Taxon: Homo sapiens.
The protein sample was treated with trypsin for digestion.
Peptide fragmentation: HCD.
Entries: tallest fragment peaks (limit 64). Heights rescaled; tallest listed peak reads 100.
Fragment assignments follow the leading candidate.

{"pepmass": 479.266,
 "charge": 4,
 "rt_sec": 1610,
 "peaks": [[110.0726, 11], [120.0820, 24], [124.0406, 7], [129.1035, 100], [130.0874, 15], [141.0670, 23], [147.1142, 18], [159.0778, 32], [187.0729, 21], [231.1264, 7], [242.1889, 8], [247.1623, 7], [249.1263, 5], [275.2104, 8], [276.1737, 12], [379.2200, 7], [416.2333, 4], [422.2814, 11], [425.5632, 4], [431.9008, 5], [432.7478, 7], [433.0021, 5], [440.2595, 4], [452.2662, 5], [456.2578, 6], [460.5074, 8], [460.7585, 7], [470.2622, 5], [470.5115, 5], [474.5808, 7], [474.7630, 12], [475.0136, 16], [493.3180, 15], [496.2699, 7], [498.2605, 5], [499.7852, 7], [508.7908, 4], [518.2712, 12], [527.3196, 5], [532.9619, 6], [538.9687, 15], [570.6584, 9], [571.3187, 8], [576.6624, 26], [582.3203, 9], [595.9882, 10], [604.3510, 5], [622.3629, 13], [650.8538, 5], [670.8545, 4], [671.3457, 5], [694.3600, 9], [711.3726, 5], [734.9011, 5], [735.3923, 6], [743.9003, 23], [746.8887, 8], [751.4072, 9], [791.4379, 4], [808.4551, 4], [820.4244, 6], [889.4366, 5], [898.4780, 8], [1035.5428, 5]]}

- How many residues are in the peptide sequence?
  16 residues in total.

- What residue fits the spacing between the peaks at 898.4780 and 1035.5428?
  The separation is 137.0648, consistent with histidine (H) at residue mass 137.0589.

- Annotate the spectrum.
  y1	147.11
y2	275.21
y3	422.28
y4	493.32
y4^2	247.16
y5	622.36
y7	898.48
y8	1035.54
y8^2	518.27
y10^2	650.85
y11^2	694.36
y12^2	743.90
y12^3	496.27
y13^3	538.97
y14^3	576.66
y14^4	432.75
b2	187.07
b5	527.32
b8^2	440.26
b9^2	508.79
b10^2	582.32
b12^2	711.37
b12^3	474.58
b13^2	746.89
b13^3	498.26
b14^2	820.42
y1-H2O	129.10
y1-NH3	130.09
y5-H2O	604.35
y12-H2O^2	734.90
y12-NH3^2	735.39
b9-H2O^2	499.79
a2	159.08
precursor-H2O^4	474.76
precursor-NH3^4	475.01
internal-LK	242.19
internal-FK	276.17
internal-KVSH	452.27
Imm-H	110.07
Imm-F	120.08
y14^4 iso1	433.00

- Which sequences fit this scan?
  GELKVSHKHFEEAFKK (0.99)